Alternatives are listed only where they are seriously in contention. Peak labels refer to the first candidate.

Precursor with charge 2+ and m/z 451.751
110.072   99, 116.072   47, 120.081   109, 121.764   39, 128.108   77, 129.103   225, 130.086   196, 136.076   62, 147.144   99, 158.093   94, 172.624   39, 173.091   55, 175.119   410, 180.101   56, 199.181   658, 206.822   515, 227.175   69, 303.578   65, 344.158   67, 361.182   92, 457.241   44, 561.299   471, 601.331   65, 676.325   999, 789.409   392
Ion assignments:
y1 175.119
y3 361.182
y5 561.299
y6 676.325
y7 789.409
b2 227.175
y1-NH3 158.093
y3-NH3 344.158
y4-NH3 457.241
a2 199.181
Best hit: ILDSLGER
Posterior probability: 99%
Modified residues: none
Formula: C38H67N11O14
Monoisotopic mass: 901.4869 Da
Cleavages seen: 5 of 7
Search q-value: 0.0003
Taxon: Pyrococcus furiosus
Observed mass: 901.487 Da

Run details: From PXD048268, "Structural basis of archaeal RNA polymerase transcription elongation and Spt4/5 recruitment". organism=Pyrococcus furiosus. Recorded for this sample: material: His-tag affinity eluate from cell lysate; genotype: His-tagged rpoD (RNA polymerase subunit D); treatment: pulldown bait: His-tagged RNA polymerase; time: 12 hours growth; medium: half-strength SME with yeast extract, peptone, pyruvate; setting: 95 °C, anaerobic. The proteins had been digested by trypsin. What were the spectra measured on? Q Exactive HF.